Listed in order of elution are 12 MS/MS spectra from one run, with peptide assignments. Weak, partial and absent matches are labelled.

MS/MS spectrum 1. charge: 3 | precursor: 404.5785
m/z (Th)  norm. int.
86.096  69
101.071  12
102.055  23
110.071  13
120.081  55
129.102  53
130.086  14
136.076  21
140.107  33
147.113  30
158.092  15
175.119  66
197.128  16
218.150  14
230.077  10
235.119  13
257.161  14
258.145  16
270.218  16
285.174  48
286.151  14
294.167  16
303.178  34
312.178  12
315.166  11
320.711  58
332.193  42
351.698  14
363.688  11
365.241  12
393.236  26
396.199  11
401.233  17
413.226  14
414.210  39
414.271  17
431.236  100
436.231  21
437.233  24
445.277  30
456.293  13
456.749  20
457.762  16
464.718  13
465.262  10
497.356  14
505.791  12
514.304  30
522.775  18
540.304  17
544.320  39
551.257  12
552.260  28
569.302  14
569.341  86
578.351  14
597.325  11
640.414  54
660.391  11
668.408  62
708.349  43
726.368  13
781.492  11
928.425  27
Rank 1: K(+56.03)LRDVLQQR
Estimated confidence: fairly high
Other candidates: none close
Residues whose order the peaks leave open: R3-D4
Marked peaks: 431.236: y3 | 569.341: b4 | 86.096: imm. L/I | 175.119: y1 | 668.408: b5 | 640.414: a5 | 285.174: b4 2+ | 544.320: y4 | 414.210: y3-NH3 | 303.178: y2 | 514.304: y8 2+ | 270.218: a2 | 457.762: y7 2+ | 158.092: y1-NH3 | 286.151: y2-NH3 | 413.226: y3-H2O | 101.071: imm. Q | 505.791: y8-NH3 2+ | 781.492: b6

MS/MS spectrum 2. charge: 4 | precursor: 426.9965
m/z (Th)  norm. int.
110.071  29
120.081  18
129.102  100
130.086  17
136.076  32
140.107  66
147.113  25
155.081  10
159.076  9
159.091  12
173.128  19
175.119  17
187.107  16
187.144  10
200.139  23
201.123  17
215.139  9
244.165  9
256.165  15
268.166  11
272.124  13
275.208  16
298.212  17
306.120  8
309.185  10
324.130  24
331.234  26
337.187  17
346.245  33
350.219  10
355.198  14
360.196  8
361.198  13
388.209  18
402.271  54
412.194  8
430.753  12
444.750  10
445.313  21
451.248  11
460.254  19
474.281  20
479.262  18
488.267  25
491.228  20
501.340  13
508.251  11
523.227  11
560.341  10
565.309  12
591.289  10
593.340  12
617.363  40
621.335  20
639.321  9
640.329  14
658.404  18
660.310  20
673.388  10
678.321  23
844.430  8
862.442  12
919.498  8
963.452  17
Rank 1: IK(+56.03)GEHPGLSIGDVAKK
Estimated confidence: medium
Other candidates: none close
Marked peaks: 129.102: y1-H2O | 617.363: y6 | 346.245: y3 | 110.071: imm. H | 147.113: y1 | 488.267: b9 2+ | 324.130: int. GEH | 445.313: y4 | 621.335: b5 | 388.209: b7 2+ | 479.262: b9-H2O 2+ | 130.086: y1-NH3 | 298.212: b2 | 275.208: y2 | 355.198: int. PGLS | 272.124: int. GDV | 593.340: a5 | 508.251: int. K(+56.03)GEH | 268.166: int. PGL | 560.341: y5 | 444.750: b8 2+ | 309.185: y6 2+ | 306.120: int. GEH-H2O

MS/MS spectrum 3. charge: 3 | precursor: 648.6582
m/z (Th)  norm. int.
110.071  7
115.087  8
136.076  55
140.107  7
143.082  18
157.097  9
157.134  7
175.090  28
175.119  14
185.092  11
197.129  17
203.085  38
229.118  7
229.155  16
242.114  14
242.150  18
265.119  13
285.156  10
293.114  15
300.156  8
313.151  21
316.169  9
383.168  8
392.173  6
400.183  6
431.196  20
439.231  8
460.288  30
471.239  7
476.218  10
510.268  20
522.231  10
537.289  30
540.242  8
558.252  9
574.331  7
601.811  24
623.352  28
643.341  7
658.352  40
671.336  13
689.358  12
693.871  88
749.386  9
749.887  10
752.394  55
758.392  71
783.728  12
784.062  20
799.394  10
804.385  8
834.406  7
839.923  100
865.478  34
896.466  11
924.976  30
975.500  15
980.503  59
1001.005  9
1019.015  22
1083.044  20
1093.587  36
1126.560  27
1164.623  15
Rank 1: unassigned

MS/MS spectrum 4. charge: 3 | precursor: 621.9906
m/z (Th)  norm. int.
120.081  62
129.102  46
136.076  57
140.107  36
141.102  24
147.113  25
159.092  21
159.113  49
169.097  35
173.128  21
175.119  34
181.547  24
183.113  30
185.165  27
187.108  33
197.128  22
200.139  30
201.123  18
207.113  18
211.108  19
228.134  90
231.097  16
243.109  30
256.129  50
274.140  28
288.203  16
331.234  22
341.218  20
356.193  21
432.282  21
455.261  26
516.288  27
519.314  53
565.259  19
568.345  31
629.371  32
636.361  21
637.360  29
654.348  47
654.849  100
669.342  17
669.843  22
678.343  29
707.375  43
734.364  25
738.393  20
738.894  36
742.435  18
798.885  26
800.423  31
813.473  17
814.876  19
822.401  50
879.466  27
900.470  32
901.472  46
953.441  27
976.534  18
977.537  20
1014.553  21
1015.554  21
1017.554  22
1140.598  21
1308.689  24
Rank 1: VINQILTEMDGMSTK(+56.03)K
Estimated confidence: fairly high
Other candidates: none close
Residues whose order the peaks leave open: V1-Q4, L6-E8, G11-M12
Marked peaks: 519.314: y4 | 822.401: y7 | 129.102: y1-H2O | 707.375: y6 | 568.345: b5 | 953.441: y8 | 185.165: a2 | 455.261: b4 | 147.113: y1 | 331.234: y2 | 432.282: y3

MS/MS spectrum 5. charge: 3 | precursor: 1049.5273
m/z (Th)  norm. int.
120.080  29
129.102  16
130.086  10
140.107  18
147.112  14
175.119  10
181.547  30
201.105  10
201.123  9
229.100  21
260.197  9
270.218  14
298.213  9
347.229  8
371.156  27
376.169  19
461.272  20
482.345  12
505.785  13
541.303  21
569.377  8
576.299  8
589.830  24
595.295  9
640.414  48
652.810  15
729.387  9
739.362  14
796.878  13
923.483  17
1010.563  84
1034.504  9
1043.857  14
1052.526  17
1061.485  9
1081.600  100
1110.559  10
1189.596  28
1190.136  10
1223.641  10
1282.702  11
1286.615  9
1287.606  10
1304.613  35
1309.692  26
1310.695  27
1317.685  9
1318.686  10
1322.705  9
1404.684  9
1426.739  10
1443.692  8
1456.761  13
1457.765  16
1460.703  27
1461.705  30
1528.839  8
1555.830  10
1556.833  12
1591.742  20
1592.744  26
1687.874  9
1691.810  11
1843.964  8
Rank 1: RVIISAPSADAPMFVMGVNHEK(+57.02)YDNSLK
Estimated confidence: low
Other candidates: RVIISAPSADAPMFVMGVNH(+57.02)EKYDNSLK (very low); RVIISAPSADAPMFVMGVNHE(+57.02)KYDNSLK (very low)
The site of the modification is ambiguous.
Marked peaks for the leading candidate: 1081.600: b11 | 1010.563: b10 | 640.414: b6 | 1304.613: y10 | 1461.705: y12 M+1 | 120.080: b2-NH3 2+ | 1460.703: y12 | 371.156: int. PSAD | 1310.695: b13 M+1 | 1592.744: y13 M+1 | 1309.692: b13 | 589.830: b12 2+ | 541.303: b11 2+ | 229.100: int. PM | 461.272: y4 | 1591.742: y13 | 376.169: int. PMF | 1457.765: b14 M+1 | 129.102: y1-H2O | 652.810: y10 2+ | 147.112: y1 | 739.362: y6 | 1043.857: parent-NH3 3+ | 505.785: b10 2+ | 1456.761: b14 | 482.345: b4 | 1556.833: b15 M+1 | 1287.606: y10-NH3 | 201.105: int. PM-CO | 130.086: y1-NH3 | 1555.830: b15 | 260.197: y2 | 201.123: int. IS | 1286.615: y10-H2O | 576.299: y5 | 1443.692: y12-NH3 | 569.377: b5 | 347.229: y3

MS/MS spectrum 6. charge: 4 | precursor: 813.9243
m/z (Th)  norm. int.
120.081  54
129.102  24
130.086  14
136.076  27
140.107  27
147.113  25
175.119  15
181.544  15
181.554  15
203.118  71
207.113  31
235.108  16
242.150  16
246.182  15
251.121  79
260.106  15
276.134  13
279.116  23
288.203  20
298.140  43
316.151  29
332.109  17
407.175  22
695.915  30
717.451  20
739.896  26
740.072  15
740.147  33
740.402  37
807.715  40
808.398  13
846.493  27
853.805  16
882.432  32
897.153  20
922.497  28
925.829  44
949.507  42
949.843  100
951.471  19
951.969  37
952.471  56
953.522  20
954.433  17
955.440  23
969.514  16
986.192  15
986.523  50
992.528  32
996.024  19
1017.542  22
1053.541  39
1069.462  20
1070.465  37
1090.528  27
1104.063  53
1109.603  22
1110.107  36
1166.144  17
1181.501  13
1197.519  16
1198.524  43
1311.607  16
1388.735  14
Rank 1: FMQASEDLLK(+56.03)EHYVDLKDRPFFAGLVK
Estimated confidence: low
Other candidates: none close
Marked peaks: 949.843: y24 3+ M+1 | 251.121: a2 | 120.081: imm. F | 925.829: y23 3+ | 949.507: y24 3+ | 740.402: y18 3+ M+1 | 1110.107: y18 2+ M+1 | 695.915: y12 2+ | 136.076: imm. Y | 147.113: y1 | 129.102: y1-H2O | 279.116: b2 | 1109.603: y18 2+ | 1017.542: y17 2+ | 407.175: b3 | 1166.144: y19 2+ | 332.109: int. SED | 242.150: int. AGL | 853.805: y21 3+ | 740.072: y18 3+ | 246.182: y2 | 130.086: y1-NH3 | 276.134: int. FAG

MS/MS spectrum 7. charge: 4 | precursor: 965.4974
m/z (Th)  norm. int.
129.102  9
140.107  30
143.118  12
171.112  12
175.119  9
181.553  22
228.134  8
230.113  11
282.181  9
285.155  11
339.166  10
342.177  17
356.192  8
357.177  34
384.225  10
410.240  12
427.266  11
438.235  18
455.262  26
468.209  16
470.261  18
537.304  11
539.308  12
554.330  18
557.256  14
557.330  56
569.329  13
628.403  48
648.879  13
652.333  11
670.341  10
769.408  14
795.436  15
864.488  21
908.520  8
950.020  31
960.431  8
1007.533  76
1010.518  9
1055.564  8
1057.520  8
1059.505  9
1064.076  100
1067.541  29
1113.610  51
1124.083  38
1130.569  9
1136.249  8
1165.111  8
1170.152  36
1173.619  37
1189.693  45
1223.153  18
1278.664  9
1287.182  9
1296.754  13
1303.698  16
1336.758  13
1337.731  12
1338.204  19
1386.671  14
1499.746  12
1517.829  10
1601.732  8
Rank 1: AVGNIVTGTDEQTQVVLNC(+57.02)DALSHFPALLTHPK(+56.03)EK
Estimated confidence: fairly high
Other candidates: none close
Residues whose order the peaks leave open: A1-V2, T7-E11, Q12-T13, C19-H24, P26-L28, T30-H31, P32-K35
Marked peaks: 557.330: y4 | 1189.693: y10 | 1124.083: y19 2+ | 1173.619: y20 2+ | 1067.541: y18 2+ | 455.262: b5 | 1223.153: y21 2+ | 438.235: b5-NH3 | 554.330: b6 | 342.177: b4 | 795.436: y6 | 1336.758: y11 | 143.118: a2 | 171.112: b2 | 427.266: a5 | 285.155: int. GNI | 537.304: b6-NH3 | 384.225: int. VGNI | 1287.182: y22 2+ | 129.102: y1-H2O | 1010.518: y17 2+ | 282.181: int. PAL | 1278.664: y22-NH3 2+ | 1057.520: b11 | 228.134: b3 | 1165.111: y20-NH3 2+ | 908.520: y7

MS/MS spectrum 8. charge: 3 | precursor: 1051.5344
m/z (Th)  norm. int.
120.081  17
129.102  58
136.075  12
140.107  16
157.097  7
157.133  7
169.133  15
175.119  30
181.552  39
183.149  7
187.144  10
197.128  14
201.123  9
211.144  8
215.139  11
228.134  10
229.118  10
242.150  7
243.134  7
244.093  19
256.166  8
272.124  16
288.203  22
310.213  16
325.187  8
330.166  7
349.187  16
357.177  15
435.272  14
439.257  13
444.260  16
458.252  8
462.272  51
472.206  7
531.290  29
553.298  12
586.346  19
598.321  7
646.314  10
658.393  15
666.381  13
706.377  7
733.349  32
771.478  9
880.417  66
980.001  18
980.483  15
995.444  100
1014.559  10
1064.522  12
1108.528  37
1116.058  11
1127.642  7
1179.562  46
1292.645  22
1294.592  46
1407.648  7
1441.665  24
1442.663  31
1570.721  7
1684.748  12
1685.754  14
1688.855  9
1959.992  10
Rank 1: YK(+56.03)IPVIENLGATLDQFDAIDFSDNEIR
Estimated confidence: low
Other candidates: none close
Marked peaks: 995.444: y8 | 880.417: y7 | 1294.592: y11 | 1179.562: y10 | 1108.528: y9 | 733.349: y6 | 1442.663: y12 M+1 | 175.119: y1 | 531.290: y4 | 1441.665: y12 | 288.203: y2 | 244.093: int. EN | 120.081: imm. F | 310.213: int. IPV | 357.177: int. IEN | 169.133: int. PV-CO | 197.128: int. PV | 1685.754: y14 M+1 | 439.257: int. PVIE | 666.381: int. PVIENL | 553.298: int. PVIEN | 136.075: imm. Y | 1684.748: y14 | 215.139: int. TL | 646.314: y5 | 228.134: int. NL | 229.118: int. LD | 187.144: int. TL-CO | 201.123: int. LD-CO | 211.144: int. IP | 330.166: int. TLD | 183.149: int. IP-CO | 242.150: int. LGA | 243.134: int. IE | 472.206: int. DNEI

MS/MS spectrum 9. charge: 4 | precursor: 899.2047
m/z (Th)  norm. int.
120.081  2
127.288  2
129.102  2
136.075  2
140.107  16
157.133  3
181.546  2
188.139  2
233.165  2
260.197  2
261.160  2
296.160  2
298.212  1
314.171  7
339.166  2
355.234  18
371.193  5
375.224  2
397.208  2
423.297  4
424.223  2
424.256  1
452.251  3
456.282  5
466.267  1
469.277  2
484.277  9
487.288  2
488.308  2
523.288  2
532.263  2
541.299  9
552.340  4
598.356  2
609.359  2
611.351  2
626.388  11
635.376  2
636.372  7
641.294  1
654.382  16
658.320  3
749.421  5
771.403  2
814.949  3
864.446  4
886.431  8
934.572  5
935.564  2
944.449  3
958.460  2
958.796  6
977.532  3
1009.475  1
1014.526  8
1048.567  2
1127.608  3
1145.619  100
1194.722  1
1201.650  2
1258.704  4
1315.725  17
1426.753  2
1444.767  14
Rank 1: unknown

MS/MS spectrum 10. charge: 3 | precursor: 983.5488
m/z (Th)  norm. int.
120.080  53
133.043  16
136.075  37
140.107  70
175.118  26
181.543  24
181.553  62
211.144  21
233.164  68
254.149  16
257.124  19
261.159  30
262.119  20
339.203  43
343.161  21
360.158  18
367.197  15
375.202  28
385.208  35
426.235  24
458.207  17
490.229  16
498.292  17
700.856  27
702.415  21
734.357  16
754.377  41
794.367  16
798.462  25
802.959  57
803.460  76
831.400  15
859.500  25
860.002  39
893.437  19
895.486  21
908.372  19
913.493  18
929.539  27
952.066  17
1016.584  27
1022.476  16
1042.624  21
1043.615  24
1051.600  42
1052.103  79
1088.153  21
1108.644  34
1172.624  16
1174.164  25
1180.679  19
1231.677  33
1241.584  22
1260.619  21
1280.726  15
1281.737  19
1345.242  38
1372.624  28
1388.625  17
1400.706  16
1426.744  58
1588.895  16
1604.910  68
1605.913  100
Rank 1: IFGGLDMLAEK(+56.03)LPNLTHLNLSGNK(+56.03)LK
Estimated confidence: very low
Other candidates: none close
Marked peaks: 1605.913: y14 M+1 | 1052.103: y18 2+ M+1 | 803.460: y14 2+ M+1 | 233.164: a2 | 1604.910: y14 | 802.959: y14 2+ | 120.080: imm. F | 1051.600: y18 2+ | 860.002: y15 2+ M+1 | 385.208: int. AEK(+56.03) | 261.159: b2 | 375.202: b4 | 929.539: y8 | 859.500: y15 2+ | 426.235: int. PNLT | 702.415: y6 | 343.161: int. GGLD | 1042.624: y9 | 262.119: int. FGG | 1281.737: y11 M+1 | 360.158: int. LDM | 498.292: int. LAEK(+56.03) | 734.357: b7 | 367.197: int. AEK(+56.03)-H2O | 1280.726: y11

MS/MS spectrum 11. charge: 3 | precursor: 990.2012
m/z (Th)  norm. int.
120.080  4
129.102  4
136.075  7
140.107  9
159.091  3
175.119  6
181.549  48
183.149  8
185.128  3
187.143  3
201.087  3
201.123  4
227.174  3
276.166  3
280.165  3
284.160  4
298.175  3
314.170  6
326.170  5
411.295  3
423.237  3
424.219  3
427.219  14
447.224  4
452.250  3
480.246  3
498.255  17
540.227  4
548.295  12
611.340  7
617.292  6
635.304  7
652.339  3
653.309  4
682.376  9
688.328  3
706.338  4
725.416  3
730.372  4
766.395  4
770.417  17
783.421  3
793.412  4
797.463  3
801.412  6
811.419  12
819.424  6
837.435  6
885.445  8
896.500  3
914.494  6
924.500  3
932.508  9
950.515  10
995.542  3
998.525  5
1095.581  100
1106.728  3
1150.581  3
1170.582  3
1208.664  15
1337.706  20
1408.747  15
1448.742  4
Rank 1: ISTYSTIAIPSIEAIAELPLDYK(+56.03)FTR
Estimated confidence: fairly high
Other candidates: none close
Residues whose order the peaks leave open: I1-S2, T3-T6, P10-I15, Y22-K23
Marked peaks: 1095.581: y8 | 1337.706: y10 | 770.417: y5 | 498.255: int. PSIEA | 1408.747: y11 | 1208.664: y9 | 427.219: int. PSIE | 548.295: y8 2+ | 950.515: b9 | 932.508: b9-H2O | 885.445: y6 | 611.340: int. PSIEAI | 136.075: imm. Y | 635.304: b6-H2O | 819.424: b8-H2O | 837.435: b8 | 314.170: int. IEA | 175.119: y1 | 998.525: y7 | 326.170: int. PLD | 447.224: b4-H2O | 766.395: b7 | 201.123: b2 | 120.080: imm. F | 284.160: b3-H2O | 653.309: b6 | 201.087: int. EA | 423.237: y3 | 298.175: int. IPS | 280.165: int. IPS-H2O | 185.128: int. IA | 276.166: y2

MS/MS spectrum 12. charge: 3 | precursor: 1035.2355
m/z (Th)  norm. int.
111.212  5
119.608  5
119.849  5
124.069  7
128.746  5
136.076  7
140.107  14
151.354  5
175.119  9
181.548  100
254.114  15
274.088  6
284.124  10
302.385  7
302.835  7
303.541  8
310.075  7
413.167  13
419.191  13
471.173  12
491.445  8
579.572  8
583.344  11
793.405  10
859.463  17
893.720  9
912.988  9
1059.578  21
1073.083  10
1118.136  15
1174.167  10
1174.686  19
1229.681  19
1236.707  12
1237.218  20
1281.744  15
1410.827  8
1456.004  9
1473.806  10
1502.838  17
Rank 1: APDEETLIALLAHAK(+56.03)MLGLTVSLIQDAGR at M+1
Estimated confidence: low
Other candidates: none close
Marked peaks: 1059.578: y10 | 1229.681: y12 | 859.463: y8 | 413.167: b4 | 471.173: int. PDEE | 284.124: b3 | 1073.083: b20 2+ | 1473.806: y14 | 175.119: y1

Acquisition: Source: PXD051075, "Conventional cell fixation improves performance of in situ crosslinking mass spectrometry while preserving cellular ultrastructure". Organisms in this study: Escherichia coli and Homo sapiens. Conditions of this sample: strain: A549; material: cells; treatment: no fixation; dose: 1 mM labeling reagent; time: 30 min labeling; medium: Ham's F-12K with 10% FBS. Protein cleavage by trypsin. The fragmentation method was HCD, and the measurements were made on Orbitrap Eclipse.